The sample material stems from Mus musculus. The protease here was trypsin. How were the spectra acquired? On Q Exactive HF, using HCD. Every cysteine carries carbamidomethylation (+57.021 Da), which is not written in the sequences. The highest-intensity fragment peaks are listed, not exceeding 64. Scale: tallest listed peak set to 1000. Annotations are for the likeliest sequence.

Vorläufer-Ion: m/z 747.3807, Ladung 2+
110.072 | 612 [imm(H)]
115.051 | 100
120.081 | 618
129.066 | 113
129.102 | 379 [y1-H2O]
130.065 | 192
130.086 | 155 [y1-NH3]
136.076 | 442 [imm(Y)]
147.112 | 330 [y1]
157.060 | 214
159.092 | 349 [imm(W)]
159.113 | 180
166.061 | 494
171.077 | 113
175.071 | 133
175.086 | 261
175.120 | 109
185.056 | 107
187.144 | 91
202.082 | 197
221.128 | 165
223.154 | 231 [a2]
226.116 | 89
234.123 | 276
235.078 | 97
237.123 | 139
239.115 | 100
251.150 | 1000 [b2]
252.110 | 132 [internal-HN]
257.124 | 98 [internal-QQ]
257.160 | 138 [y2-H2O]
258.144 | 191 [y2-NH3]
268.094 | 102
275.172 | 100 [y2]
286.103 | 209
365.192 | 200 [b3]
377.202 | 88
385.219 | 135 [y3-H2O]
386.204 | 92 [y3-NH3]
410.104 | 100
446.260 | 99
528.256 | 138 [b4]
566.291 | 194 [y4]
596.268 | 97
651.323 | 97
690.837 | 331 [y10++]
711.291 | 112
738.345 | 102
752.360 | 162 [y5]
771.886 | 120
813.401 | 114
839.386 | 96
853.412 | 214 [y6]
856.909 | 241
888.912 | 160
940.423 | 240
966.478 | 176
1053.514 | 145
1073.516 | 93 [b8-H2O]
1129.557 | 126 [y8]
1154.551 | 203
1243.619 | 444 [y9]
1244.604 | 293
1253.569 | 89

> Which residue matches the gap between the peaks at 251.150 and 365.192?
The spacing of 114.042 matches asparagine (N), whose residue mass is 114.043.

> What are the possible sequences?
IHNYLTWYQQK
Confidence in the match: firm, 99%
Other contenders: none close

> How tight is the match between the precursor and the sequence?
The error is +0.4 ppm, given a calculated m/z of 747.3804.

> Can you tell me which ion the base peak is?
The peak at m/z 251.150 belongs to b2, i.e. the first 2 residues (IH), charge 1+.